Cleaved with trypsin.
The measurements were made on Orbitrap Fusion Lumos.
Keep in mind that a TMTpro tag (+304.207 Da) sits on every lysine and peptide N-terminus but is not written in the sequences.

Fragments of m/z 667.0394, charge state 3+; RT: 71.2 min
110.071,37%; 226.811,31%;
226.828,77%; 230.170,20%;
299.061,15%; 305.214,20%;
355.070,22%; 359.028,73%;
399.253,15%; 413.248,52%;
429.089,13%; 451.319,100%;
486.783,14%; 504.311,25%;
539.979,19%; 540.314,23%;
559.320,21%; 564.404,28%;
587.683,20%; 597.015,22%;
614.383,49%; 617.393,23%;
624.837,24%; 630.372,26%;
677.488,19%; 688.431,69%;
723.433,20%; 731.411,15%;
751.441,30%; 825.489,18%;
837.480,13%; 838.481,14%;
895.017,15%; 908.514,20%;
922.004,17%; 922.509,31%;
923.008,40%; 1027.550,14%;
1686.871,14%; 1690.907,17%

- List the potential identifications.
  - AQIAHFFEHYK (99%)

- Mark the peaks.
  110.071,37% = imm. H; 226.811,31% = none;
226.828,77% = none; 230.170,20% = none;
299.061,15% = none; 305.214,20% = tag ion;
355.070,22% = none; 359.028,73% = none;
399.253,15% = none; 413.248,52% = b5++;
429.089,13% = none; 451.319,100% = y1;
486.783,14% = b6++; 504.311,25% = b2;
539.979,19% = none; 540.314,23% = none;
559.320,21% = none; 564.404,28% = none;
587.683,20% = none; 597.015,22% = none;
614.383,49% = y2; 617.393,23% = b3;
624.837,24% = b8++; 630.372,26% = none;
677.488,19% = none; 688.431,69% = b4;
723.433,20% = none; 731.411,15% = none;
751.441,30% = y3; 825.489,18% = b5;
837.480,13% = none; 838.481,14% = none;
895.017,15% = none; 908.514,20% = none;
922.004,17% = none; 922.509,31% = none;
923.008,40% = none; 1027.550,14% = y5;
1686.871,14% = none; 1690.907,17% = none